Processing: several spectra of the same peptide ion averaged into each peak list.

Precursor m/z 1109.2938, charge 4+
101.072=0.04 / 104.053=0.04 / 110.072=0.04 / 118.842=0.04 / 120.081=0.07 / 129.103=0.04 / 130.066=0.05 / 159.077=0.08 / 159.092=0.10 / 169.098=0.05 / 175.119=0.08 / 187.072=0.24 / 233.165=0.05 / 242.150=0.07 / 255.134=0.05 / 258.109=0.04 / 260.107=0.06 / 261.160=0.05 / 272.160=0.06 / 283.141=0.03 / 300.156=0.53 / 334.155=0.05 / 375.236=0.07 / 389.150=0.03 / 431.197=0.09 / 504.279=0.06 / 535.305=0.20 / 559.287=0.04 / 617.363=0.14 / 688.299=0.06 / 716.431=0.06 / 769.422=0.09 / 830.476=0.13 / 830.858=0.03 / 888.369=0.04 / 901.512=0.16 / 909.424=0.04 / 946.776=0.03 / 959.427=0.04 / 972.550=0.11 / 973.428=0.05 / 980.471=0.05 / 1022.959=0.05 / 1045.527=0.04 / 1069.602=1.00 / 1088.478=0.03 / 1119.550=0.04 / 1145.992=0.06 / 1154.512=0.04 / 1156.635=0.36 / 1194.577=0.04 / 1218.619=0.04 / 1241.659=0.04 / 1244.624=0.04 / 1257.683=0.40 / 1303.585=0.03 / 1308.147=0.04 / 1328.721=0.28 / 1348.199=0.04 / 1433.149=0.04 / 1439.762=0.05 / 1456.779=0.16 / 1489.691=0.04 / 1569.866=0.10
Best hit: DALMQEYDDKWHQDGLVMDKWFILQATSPAANVLETVR
Reliability: high, 99%
Alternative assignments: nothing close
Modified residues: none | Formula: C198H301N51O61S2 | Theoretical neutral mass: 4433.1460 Da | Residues whose order the peaks leave open: D1-A2, Q5-E6, Y7-Q13, G15-L16, K20-I23, T36-V37
Peaks accounted for:
m/z 175.119: y1 +R
m/z 375.236: y3 +TV
m/z 504.279: y4 +E
m/z 617.363: y5 +L
m/z 716.431: y6 +V
m/z 830.476: y7 +N
m/z 901.512: y8 +A
m/z 972.550: y9 +A
m/z 1069.602: y10 +P
m/z 535.305: y10++
m/z 1156.635: y11 +S
m/z 1257.683: y12 +T
m/z 1328.721: y13 +A
m/z 1456.779: y14 +Q
m/z 1569.866: y15 +L
m/z 187.072: b2 +DA
m/z 300.156: b3 +L
m/z 431.197: b4 +M
m/z 688.299: b6 +QE
m/z 830.858: b13++
m/z 888.369: b14++ +D
m/z 973.428: b16++ +GL
m/z 1022.959: b17++ +V
m/z 1088.478: b18++ +M
m/z 1145.992: b19++ +D
m/z 1433.149: b23++
m/z 1489.691: b24++ +L
m/z 1439.762: y14-NH3
m/z 159.077: a2
m/z 272.160: a3
m/z 169.098: int(PA)
m/z 233.165: int(FI-CO)
m/z 242.150: int(LQ)
m/z 258.109: int(QE)
m/z 260.107: int(MQ)
m/z 261.160: int(FI)
m/z 334.155: int(WF)
m/z 389.150: int(MQE)
m/z 101.072: imm Q
m/z 104.053: imm M
m/z 110.072: imm H
m/z 120.081: imm F
m/z 159.092: imm W

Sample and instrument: The origin of the sample is Escherichia coli. Precursor fragmentation: HCD.